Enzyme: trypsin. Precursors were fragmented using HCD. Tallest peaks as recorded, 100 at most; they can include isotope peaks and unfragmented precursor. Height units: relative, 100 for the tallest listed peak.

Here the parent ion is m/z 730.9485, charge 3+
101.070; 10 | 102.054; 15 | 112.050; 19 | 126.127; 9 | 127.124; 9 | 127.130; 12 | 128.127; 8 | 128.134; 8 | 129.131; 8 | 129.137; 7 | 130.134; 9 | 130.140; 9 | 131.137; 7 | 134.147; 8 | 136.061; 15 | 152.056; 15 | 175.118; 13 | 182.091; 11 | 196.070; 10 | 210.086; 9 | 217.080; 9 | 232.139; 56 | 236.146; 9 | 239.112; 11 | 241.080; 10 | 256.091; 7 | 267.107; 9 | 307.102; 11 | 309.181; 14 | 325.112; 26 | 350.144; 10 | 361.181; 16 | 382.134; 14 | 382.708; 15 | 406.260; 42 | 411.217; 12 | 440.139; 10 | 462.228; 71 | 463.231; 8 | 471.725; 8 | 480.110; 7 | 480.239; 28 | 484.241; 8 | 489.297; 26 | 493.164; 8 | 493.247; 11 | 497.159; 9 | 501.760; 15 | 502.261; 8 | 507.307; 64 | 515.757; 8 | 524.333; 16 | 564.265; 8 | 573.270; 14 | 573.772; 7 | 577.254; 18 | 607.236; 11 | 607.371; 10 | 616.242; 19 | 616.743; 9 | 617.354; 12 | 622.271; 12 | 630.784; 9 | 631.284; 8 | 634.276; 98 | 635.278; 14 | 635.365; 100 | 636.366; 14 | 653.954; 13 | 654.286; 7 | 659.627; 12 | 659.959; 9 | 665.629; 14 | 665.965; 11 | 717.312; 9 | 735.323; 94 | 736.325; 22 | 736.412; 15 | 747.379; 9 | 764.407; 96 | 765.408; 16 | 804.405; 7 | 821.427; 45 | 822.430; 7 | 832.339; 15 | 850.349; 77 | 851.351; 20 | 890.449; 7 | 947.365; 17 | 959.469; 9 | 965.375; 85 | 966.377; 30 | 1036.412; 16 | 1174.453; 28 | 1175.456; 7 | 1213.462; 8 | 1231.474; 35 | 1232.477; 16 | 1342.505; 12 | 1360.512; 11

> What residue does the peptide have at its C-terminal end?
R, that is, arginine.

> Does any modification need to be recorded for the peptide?
Yes (a TMTpro tag on the N-terminus, phosphorylation on S6 and phosphorylation on S7).

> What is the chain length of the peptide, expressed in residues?
It has 17 residues.

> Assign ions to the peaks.
y1 +R 175.118 | y2 +G 232.139 | y3 +E 361.181 | y4 +T 462.228 | y5 +D 577.254 | y6 +G 634.276 | y7 +T 735.323 | y8 +D 850.349 | y9 +D 965.375 | y10 +A 1036.412 | b1 +(+304.21)-T 406.260 | b2 +T 507.307 | b3 +Q 635.365 | b4 +E 764.407 | b5 +G 821.427 | y7-H2O 717.312 | y8-H2O 832.339 | y9-H2O 947.365 | b2-H2O 489.297 | b3-H2O 617.354 | b4-NH3 747.379 | b5-NH3 804.405 | b6-H3PO4 890.449 | a3 607.371 | a4 736.412 | internal-DT 217.080 | immonium Q 101.070 | immonium E 102.054 | reporter 126.127 | reporter 127.124 | reporter 127.130 | reporter 128.127 | reporter 128.134 | reporter 129.131 | reporter 129.137 | reporter 130.134 | reporter 130.140 | reporter 131.137 | reporter 134.147 | y4 M+1 463.231 | y6 M+1 635.278 | b3 M+1 636.366 | y7 M+1 736.325 | b4 M+1 765.408 | b5 M+1 822.430 | y8 M+1 851.351 | y9 M+1 966.377

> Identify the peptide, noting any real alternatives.
(+304.21)-TTQEGS(+79.97)S(+79.97)ADDTGDTEGR
Confidence: 99%

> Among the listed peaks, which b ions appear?
b1, b2, b3, b4 and b5.

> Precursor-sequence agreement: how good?
From the calculated m/z, 730.9514, an error of -4.0 ppm follows.

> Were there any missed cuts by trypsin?
Count: 0.

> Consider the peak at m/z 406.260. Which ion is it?
mz=406.260; ion=b1; description=the first residue (T), charge 1+